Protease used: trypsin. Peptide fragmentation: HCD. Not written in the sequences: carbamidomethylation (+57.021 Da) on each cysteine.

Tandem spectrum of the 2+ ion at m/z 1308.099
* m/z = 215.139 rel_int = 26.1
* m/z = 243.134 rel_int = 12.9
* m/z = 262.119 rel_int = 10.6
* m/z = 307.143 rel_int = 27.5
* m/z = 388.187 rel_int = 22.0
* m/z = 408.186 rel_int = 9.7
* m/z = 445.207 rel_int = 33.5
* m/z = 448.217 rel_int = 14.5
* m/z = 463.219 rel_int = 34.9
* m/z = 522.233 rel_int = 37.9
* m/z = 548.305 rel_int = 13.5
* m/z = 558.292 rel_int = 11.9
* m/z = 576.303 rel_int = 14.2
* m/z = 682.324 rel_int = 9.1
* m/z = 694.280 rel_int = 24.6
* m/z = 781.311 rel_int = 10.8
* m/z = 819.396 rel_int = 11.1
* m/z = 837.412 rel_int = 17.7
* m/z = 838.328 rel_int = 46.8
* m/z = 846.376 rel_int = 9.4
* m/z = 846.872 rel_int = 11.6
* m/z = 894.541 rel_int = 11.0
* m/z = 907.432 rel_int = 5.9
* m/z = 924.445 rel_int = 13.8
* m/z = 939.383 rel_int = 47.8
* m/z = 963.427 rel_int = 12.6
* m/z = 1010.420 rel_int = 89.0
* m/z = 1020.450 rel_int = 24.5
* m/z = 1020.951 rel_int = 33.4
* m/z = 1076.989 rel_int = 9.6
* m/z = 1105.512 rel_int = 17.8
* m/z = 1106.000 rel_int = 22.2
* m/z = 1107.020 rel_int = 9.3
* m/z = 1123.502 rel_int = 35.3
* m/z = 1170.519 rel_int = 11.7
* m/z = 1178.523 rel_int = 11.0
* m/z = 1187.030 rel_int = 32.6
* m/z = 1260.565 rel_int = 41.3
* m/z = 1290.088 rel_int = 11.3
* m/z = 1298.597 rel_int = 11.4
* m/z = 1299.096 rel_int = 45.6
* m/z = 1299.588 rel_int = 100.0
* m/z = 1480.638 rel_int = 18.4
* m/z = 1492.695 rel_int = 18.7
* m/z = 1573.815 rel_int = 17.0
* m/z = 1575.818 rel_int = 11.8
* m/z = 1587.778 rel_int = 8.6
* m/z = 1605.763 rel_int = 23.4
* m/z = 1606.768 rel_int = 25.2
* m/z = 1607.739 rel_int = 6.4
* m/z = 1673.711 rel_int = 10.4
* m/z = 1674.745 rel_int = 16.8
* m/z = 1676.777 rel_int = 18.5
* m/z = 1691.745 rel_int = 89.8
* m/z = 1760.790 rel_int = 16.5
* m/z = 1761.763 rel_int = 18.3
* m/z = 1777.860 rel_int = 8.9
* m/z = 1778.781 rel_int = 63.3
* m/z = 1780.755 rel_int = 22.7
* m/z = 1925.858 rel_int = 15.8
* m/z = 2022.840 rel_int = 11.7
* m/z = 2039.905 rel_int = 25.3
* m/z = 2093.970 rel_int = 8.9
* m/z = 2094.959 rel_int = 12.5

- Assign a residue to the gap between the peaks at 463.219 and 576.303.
  With a residue mass of 113.084, leucine or isoleucine (L/I) matches the gap of 113.084.

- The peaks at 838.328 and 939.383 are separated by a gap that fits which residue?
  The gap equals 101.055 and corresponds to threonine (T), which has a residue mass of 101.048.

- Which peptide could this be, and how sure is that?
  EIYGINFSPNGYHIATGSGDNTCK [99%]

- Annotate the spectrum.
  {"a2": 215.139, "b2": 243.134, "int. NF": 262.119, "y2": 307.143, "b3-H2O": 388.187, "y3": 408.186, "b4-H2O": 445.207, "int. YGIN": 448.217, "b4": 463.219, "y4": 522.233, "a5": 548.305, "b5-H2O": 558.292, "b5": 576.303, "y6": 694.280, "y7": 781.311, "b7-H2O": 819.396, "b7": 837.412, "y8": 838.328, "y16++": 846.376, "y16++ M+1": 846.872, "b8-NH3": 907.432, "b8": 924.445, "y9": 939.383, "y18++": 963.427, "y10": 1010.420, "y19++": 1020.450, "y19++ M+1": 1020.951, "y20++": 1076.989, "y21++": 1105.512, "y11": 1123.502, "y22-NH3++": 1178.523, "y22++": 1187.030, "y12": 1260.565, "parent-H2O++": 1299.096, "parent-NH3++": 1299.588, "y14": 1480.638, "b13": 1492.695, "b14-H2O": 1587.778, "b14": 1605.763, "b14 M+1": 1606.768, "y16-H2O": 1673.711, "y16": 1691.745, "y17-H2O": 1760.790, "y17-NH3": 1761.763, "b16": 1777.860, "y17": 1778.781, "y18": 1925.858, "y19-NH3": 2022.840, "y19": 2039.905, "b20": 2093.970, "b20 M+1": 2094.959}

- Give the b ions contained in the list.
  b2, b4, b5, b7, b8, b13, b14, b16 and b20.

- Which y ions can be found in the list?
  y2, y3, y4, y6, y7, y8, y9, y10, y11, y12, y14, y16, y17, y18, y19, y20, y21 and y22.

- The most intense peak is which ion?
  m/z 1299.588 corresponds to parent-NH3++, i.e. the whole peptide after loss of ammonia.